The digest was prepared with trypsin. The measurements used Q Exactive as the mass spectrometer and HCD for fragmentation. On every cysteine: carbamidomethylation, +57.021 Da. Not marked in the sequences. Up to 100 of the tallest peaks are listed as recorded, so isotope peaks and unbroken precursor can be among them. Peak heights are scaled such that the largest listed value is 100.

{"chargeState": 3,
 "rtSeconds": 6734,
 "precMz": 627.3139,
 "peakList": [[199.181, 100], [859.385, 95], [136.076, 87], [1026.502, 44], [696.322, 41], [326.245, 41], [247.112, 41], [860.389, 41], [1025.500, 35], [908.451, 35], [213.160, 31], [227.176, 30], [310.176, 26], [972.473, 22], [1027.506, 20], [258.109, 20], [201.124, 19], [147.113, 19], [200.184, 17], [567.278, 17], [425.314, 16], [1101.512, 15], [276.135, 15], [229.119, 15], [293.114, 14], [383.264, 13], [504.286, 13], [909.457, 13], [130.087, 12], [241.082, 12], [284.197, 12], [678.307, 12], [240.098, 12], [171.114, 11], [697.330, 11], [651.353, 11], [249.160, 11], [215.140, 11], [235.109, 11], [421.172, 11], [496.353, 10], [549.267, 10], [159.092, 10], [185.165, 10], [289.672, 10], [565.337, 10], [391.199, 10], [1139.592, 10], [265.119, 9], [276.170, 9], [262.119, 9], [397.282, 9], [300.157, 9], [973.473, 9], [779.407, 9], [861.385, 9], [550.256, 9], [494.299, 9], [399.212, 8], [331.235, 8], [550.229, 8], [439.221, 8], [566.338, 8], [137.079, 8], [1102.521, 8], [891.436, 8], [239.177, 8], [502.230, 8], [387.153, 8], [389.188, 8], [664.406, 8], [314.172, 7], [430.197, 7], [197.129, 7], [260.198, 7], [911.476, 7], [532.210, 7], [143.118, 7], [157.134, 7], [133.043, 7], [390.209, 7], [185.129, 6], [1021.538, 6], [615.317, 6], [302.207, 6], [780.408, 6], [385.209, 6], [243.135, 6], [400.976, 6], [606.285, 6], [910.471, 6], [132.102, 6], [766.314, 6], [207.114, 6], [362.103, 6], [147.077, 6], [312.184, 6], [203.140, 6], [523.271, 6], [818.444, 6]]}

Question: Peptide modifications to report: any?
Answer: Modifications to report: none.

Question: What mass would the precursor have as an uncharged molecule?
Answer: (m/z − 1.00728) × 3 = 1878.920 Da.

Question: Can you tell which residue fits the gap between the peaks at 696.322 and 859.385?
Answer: The separation is 163.063, consistent with tyrosine (Y) at residue mass 163.063.

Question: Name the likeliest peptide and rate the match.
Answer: FKDIFQEIYEQEYK (99%)

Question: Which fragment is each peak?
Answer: 130.087 = y1-NH3 | 136.076 = imm. Y | 137.079 = imm. Y iso1 | 147.077 = y2-NH3(2+) | 147.113 = y1 | 276.170 = b2 | 310.176 = y2 | 387.153 = internal EQE | 390.209 = b6(2+) | 391.199 = b3 | 421.172 = internal YEQ | 430.197 = y6(2+) | 439.221 = y3 | 504.286 = b4 | 549.267 = y4-H2O | 550.256 = y4-NH3 | 567.278 = y4 | 606.285 = y9-H2O(2+) | 651.353 = b5 | 678.307 = y5-H2O | 696.322 = y5 | 697.330 = y5 iso1 | 779.407 = b6 | 780.408 = b6 iso1 | 859.385 = y6 | 860.389 = y6 iso1 | 861.385 = y6 iso2 | 891.436 = b7-NH3 | 908.451 = b7 | 909.457 = b7 iso1 | 972.473 = y7 | 973.473 = y7 iso1 | 1021.538 = b8 | 1101.512 = y8 | 1102.521 = y8 iso1

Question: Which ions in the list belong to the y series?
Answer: y1, y2, y3, y4, y5, y6, y7 and y8.

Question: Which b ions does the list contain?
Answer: b2, b3, b4, b5, b6, b7 and b8.